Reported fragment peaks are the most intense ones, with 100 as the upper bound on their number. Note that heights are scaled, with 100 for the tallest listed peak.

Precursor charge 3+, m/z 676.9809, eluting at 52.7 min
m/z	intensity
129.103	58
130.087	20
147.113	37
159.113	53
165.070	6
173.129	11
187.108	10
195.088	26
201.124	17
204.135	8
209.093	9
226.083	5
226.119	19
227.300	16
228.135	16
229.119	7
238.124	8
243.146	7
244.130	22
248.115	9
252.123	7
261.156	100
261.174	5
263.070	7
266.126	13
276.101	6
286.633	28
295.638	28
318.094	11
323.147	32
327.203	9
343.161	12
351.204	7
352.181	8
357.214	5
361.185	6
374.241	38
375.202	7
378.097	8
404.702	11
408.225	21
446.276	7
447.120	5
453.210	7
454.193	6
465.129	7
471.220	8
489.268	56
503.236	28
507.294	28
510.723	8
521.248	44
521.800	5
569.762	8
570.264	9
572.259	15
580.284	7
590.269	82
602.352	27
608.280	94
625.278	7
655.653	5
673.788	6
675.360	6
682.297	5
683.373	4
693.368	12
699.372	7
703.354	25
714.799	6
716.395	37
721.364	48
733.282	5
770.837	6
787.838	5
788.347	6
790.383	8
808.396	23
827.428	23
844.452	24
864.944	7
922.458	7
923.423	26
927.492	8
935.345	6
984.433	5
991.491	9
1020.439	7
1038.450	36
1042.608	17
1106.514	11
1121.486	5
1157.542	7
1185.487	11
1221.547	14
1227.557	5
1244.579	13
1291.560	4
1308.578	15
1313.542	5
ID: HGAGPTSLSDDM(ox)QNLDINK
Match confidence: confident, 99%
PTMs: oxidation on M12
Mass error: -0.5 ppm
Neutral mass: 2027.921 Da
Ion assignments:
y1-H2O 129.103
y1-NH3 130.087
y1 147.113
int SL-CO 173.129
b2 195.088
int SL 201.124
int AGP 226.119
int NL 228.135
int LD 229.119
y2-H2O 243.146
y2-NH3 244.130
b3-H2O 248.115
b6-H2O^2+ 252.123
y2 261.156
int DM(ox) 263.070
b3 266.126
int M(ox)Q 276.101
b7-H2O^2+ 295.638
int SDD 318.094
b4 323.147
int NLD 343.161
b8-H2O^2+ 352.181
y3-NH3 357.214
b8^2+ 361.185
y3 374.241
int DDM(ox) 378.097
b9^2+ 404.702
b10-H2O^2+ 453.210
int SDDM(ox) 465.129
int QNLD 471.220
y4 489.268
b6-H2O 503.236
b11-H2O^2+ 510.723
b6 521.248
a7 580.284
b7-H2O 590.269
y5 602.352
b7 608.280
parent-CH4SO^3+ 655.653
a8 693.368
y6-NH3 699.372
b8-H2O 703.354
y6 716.395
b8 721.364
b15^2+ 770.837
b9-H2O 790.383
b9 808.396
y7-NH3 827.428
y7 844.452
b10 923.423
y8-CH4SO 927.492
y8 991.491
b11-H2O 1020.439
b11 1038.450
y9 1106.514
b12-CH4SO 1121.486
y10-CH4SO 1157.542
b12 1185.487
y10 1221.547
y11-CH4SO 1244.579
y11-NH3 1291.560
y11 1308.578
b13 1313.542

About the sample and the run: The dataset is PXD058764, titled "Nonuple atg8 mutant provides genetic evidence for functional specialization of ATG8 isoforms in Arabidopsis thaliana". The sample is from Arabidopsis thaliana. The sample: strain: Col-0; material: seedlings, 7-day-old; extract: streptavidin pull-down of biotinylated proteins, on-bead trypsin digest. Protease: trypsin. Precursors were fragmented using HCD; instrument: Orbitrap Exploris 480.